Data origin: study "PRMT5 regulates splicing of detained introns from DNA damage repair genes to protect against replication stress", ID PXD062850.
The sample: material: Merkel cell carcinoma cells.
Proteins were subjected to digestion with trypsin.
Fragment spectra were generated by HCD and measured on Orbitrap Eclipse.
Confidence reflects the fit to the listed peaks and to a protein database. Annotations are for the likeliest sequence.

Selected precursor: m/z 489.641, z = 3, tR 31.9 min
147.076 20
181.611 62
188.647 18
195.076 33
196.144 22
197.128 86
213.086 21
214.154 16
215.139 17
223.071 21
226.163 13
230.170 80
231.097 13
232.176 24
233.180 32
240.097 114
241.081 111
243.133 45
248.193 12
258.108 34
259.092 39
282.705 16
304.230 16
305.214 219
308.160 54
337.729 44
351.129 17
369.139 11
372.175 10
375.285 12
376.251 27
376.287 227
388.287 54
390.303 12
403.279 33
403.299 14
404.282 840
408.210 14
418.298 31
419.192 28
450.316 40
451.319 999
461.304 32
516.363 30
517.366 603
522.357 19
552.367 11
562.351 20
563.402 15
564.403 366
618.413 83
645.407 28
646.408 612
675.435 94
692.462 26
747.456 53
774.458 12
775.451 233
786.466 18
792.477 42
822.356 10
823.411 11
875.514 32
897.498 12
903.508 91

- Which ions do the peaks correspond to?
  451.319 = y1 | 404.282 = b1 | 646.408 = b3 | 517.366 = b2 | 564.403 = y2 | 775.451 = b4 | 376.287 = a1 | 305.214 = intact tag | 240.097 = internal EQ-H2O | 241.081 = internal EE-H2O | 675.435 = y3-NH3 | 903.508 = b5 | 618.413 = a3 | 747.456 = a4 | 243.133 = internal LE | 259.092 = internal EE | 258.108 = internal EQ | 875.514 = a5 | 692.462 = y3 | 215.139 = internal LE-CO | 282.705 = y2++ | 231.097 = internal EE-CO | 226.163 = y1++ | 372.175 = internal LEE

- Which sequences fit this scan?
  [TMTpro]-VLEEQLK[TMTpro]
Match confidence: probable
Other contenders: none close

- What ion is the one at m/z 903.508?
  m/z 903.508 is labelled b5, which refers to the first 5 residues (VLEEQ), charge 1+.

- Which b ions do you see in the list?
  b1, b2, b3, b4 and b5.

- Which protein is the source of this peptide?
  Pleckstrin homology-like domain family B member 3 (PHLDB3, Q6NSJ2), residues 285 to 291; it is shared, with other genes numbering 1.

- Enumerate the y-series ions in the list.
  y1, y2 and y3.